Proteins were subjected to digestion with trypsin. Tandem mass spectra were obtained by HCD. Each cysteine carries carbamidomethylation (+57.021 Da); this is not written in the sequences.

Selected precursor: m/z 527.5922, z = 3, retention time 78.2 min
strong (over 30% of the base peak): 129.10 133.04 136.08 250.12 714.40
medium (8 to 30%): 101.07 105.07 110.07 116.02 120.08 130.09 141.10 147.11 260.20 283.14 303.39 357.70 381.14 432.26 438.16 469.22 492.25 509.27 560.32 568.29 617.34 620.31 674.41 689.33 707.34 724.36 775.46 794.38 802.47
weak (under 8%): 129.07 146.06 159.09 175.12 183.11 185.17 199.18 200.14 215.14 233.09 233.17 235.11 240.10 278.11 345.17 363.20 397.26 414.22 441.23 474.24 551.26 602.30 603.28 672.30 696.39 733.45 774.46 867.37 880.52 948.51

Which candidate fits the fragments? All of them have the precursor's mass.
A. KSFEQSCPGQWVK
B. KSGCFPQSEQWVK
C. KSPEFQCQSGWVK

A
b and y ions matched: 11 for A, 3 for B and 2 for C.

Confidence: 99%
Peak assignments:
147.11  y1
432.26  y3
560.32  y4
617.34  y5
714.40  y6
357.70  y6^2+
363.20  b3
492.25  b4
620.31  b5
707.34  b6
867.37  b7
129.10  y1-18
130.09  y1-17
474.24  b4-18
602.30  b5-18
603.28  b5-17
689.33  b6-18
345.17  b6-18^2+
283.14  internal PGQ
414.22  internal QWV
469.22  internal PGQW
568.29  internal PGQWV
101.07  imm(Q)
120.08  imm(F)
133.04  imm(C(cam))
159.09  imm(W)